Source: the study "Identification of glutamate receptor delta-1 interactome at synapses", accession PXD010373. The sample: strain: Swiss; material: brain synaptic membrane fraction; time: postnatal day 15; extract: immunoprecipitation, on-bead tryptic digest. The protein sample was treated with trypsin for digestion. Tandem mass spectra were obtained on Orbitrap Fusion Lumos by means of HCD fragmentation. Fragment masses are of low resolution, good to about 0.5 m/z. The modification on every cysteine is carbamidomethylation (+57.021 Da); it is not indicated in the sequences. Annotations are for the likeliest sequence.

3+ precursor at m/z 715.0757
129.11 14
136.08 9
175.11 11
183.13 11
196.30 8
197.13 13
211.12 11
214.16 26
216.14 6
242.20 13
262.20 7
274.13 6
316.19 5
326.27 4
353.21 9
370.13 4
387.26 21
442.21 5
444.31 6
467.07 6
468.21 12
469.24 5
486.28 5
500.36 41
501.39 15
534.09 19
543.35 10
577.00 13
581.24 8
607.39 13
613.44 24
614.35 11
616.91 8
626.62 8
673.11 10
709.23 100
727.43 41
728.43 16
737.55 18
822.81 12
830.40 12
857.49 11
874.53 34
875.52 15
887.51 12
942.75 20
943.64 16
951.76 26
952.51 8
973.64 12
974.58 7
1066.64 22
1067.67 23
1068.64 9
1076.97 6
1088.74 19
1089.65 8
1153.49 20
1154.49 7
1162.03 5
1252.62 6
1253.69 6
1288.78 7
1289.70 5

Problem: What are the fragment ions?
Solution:
ion	m/z
y1 +R	175.11
y2 +V	274.13
y3 +L	387.26
y4 +I	500.36
y5 +I	613.44
y7 +FN	874.53
y8 +V	973.64
y9 +D	1088.74
y11 +SL	1288.78
y14(2+) +LEK	830.40
y15(2+) +D	887.51
y16(2+) +Q	951.76
b2 +QI	242.20
b3 +Q	370.13
b14(2+)	822.81
y7-NH3	857.49
y16-H2O(2+)	942.75
b3-NH3	353.21
b4-NH3	468.21
b5-NH3	581.24
b10-H2O(2+)	577.00
b11-NH3	1252.62
a2	214.16
y6 or b6	727.43
b4-NH3 iso1	469.24
y4 iso1	501.39
y5 iso1	614.35
y7 iso1	875.52
y8 iso1	974.58
y9 iso1	1089.65
b11-NH3 iso1	1253.69
y11 iso1	1289.70

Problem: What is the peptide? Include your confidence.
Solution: QIQDLEKSLDVFNIILVR [99%]

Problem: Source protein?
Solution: Intermembrane lipid transfer protein VPS13C (Vps13c, Q8BX70), residues 428 to 445.

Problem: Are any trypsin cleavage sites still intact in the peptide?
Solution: It contains 1, located after K7.